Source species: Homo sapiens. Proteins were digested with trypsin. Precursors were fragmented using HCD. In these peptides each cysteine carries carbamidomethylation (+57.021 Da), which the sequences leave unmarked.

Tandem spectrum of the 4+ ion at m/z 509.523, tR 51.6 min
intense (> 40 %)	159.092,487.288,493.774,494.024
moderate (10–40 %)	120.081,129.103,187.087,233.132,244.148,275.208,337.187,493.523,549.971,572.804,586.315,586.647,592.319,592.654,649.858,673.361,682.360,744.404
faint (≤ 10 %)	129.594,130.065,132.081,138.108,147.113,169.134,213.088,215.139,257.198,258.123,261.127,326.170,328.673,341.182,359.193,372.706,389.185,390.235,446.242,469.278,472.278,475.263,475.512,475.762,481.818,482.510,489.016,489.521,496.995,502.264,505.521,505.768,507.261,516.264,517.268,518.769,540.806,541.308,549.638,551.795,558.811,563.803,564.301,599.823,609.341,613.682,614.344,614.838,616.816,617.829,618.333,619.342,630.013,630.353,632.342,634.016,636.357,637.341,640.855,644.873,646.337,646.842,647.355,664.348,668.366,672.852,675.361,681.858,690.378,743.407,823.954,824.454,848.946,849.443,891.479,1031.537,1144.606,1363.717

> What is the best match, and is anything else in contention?
M[Oxidation]LQGNLKETLFAWPDKK [very high, 99%]

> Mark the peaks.
ion	m/z
y1	147.113
y2	275.208
y2^2	138.108
y3	390.235
y4	487.288
y4^2	244.148
y5	673.361
y5^2	337.187
y6	744.404
y6^2	372.706
y7	891.479
y7^2	446.242
y10^2	617.829
y14^2	823.954
y14^3	549.638
y15^3	592.319
y16^3	630.013
b2	261.127
b3	389.185
b9^2	516.264
b10	1144.606
b10^2	572.804
b11^2	646.337
b12^2	681.858
y1-H2O	129.103
y2-H2O	257.198
y2-NH3^2	129.594
y4-H2O	469.278
y5-NH3^2	328.673
y8-H2O^2	493.774
b9-H2O^2	507.261
b10-H2O^2	563.803
b11-H2O^2	637.341
b12-H2O^2	672.852
a2	233.132
prec-CH4SO^4	493.523
internal PD	213.088
internal TL	215.139
internal AW	258.123
internal PDK	341.182
internal KET	359.193
internal LKET	472.278
imm. F	120.081
imm. W	159.092
b10-H2O^2 iso1	564.301
y15^3 iso1	592.654
y10^2 iso1	618.333
y16^3 iso1	630.353
b11^2 iso1	646.842
b12^2 iso1	682.360
y14^2 iso1	824.454

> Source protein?
Cysteine dioxygenase type 1 (CDO1, Q16878), residues 97 to 113.

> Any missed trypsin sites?
Yes; the enzyme missed 2, after K7 and K16.